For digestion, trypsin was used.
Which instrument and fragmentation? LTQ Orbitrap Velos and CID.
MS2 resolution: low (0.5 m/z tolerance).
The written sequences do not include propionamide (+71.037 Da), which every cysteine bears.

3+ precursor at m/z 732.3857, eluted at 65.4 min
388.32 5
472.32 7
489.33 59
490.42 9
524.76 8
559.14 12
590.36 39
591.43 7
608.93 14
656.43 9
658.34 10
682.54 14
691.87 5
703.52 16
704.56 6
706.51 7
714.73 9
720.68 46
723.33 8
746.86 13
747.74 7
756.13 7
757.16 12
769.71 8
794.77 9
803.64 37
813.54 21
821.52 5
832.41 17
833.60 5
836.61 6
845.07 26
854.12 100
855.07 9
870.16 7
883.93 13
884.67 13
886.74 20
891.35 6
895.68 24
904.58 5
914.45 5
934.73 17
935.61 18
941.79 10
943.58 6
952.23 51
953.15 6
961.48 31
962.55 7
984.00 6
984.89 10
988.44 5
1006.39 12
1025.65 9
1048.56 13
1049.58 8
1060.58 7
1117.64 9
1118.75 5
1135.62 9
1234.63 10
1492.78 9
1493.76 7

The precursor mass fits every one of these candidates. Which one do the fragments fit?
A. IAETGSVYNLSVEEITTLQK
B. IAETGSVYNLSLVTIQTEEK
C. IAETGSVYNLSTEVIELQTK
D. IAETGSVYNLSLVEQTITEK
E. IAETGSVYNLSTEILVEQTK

Option: A; peptide: IAETGSVYNLSVEEITTLQK.

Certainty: 0.99
Marked peaks:
388.32,y3
489.33,y4
590.36,y5
703.52,y6
832.41,y7
961.48,y8
1060.58,y9
769.71,y13++
891.35,y16++
941.79,y17++
1006.39,y18++
559.14,b6
658.34,b7
821.52,b8
935.61,b9
1048.56,b10
524.76,b10++
1135.62,b11
1234.63,b12
682.54,b13++
1492.78,b14
746.86,b14++
803.64,b15++
854.12,b16++
904.58,b17++
943.58,y8-H2O
1117.64,b11-H2O
608.93,b12-H2O++
845.07,b16-H2O++
895.68,b17-H2O++
952.23,b18-H2O++
490.42,y4 isotope
591.43,y5 isotope
704.56,y6 isotope
833.60,y7 isotope
962.55,y8 isotope
1049.58,b10 isotope
1118.75,b11-H2O isotope
1493.76,b14 isotope